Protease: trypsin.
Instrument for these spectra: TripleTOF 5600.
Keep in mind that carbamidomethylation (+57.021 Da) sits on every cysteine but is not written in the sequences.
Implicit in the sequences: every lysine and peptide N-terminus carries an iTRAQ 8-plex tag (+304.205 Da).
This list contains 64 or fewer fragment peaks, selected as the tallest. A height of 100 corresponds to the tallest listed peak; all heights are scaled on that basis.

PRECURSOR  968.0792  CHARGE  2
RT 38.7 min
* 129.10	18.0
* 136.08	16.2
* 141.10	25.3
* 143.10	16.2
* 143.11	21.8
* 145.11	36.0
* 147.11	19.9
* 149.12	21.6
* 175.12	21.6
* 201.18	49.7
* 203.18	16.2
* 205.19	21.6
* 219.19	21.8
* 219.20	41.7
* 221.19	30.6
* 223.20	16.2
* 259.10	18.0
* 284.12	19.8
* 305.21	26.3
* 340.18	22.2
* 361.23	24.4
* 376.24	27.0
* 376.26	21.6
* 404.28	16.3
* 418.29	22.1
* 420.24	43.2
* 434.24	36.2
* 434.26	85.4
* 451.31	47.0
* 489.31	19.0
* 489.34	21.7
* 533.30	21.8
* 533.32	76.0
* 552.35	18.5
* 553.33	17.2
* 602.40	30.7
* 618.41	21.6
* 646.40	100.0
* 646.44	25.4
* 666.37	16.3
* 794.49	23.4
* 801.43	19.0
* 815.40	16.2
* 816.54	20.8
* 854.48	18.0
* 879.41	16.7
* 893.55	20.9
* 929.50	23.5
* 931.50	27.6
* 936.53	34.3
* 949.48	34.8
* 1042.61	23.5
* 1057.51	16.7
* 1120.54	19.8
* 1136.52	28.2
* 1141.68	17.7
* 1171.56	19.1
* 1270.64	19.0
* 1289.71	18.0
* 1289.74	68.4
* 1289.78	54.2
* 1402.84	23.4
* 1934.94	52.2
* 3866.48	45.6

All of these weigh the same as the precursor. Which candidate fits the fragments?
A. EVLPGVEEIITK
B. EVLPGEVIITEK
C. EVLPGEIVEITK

Best fit: C
The number of matched b and y ions is 6 for A, 8 for B and 10 for C.

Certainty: 99%
Fragment matches:
* 451.31 = y1 +K
* 794.49 = y4 +EIT
* 893.55 = y5 +V
* 1289.78 = y9
* 1402.84 = y10 +L
* 434.26 = b1 +E
* 533.32 = b2 +V
* 646.40 = b3 +L
* 1042.61 = b7
* 1141.68 = b8 +V
* 618.41 = a3
* 305.21 = cleaved tag